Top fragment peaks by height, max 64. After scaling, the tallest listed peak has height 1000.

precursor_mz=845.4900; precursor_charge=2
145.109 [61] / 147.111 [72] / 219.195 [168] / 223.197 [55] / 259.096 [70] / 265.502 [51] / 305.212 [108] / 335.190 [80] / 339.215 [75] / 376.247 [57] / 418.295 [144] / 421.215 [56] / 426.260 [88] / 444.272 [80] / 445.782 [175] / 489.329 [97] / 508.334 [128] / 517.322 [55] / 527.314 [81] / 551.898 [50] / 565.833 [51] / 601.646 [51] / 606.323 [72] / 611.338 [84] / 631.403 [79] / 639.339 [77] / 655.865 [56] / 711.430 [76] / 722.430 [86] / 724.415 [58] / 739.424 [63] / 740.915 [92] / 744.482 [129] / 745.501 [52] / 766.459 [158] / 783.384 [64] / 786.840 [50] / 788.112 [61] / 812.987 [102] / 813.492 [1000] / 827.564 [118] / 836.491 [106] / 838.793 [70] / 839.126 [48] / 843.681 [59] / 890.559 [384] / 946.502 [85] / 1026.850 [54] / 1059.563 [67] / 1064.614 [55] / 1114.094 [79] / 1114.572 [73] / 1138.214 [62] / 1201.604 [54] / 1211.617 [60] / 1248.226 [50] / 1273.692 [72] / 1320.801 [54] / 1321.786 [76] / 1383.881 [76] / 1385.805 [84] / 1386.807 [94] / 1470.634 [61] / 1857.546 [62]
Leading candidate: (itraq8)-LAAAIGSFM(ox)GK(itraq8) (confidence 90%)
PTMs: an iTRAQ 8-plex tag on the N-terminus, oxidation on M9 and an iTRAQ 8-plex tag on K11 | Theoretical neutral mass: 1688.9745 Da | Precursor mass error: -5.3 ppm | Share of listed intensity explained: 31% | Cleavages seen: 5 of 10 | Protein: Uncharacterized protein (PHATRDRAFT_12762, B7G0P4) | Protein positions: 265-275 | Taxon: Phaeodactylum tricornutum | Measured neutral mass: 1688.965 Da | Residues whose order the peaks leave open: G6-M9, G10-K11
Assigned peaks: [(305.21, "tag ion"), (418.30, "b1"), (489.33, "b2"), (508.33, "y2"), (631.40, "b4"), (744.48, "b5"), (813.49, "parent-CH4SO++"), (836.49, "parent-H2O++"), (946.50, "y6"), (1059.56, "y7")]

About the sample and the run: Biological source: Phaeodactylum tricornutum. Sample details: material: cells. The protein sample was treated with trypsin for digestion. The instrument in this experiment was LTQ Orbitrap Velos.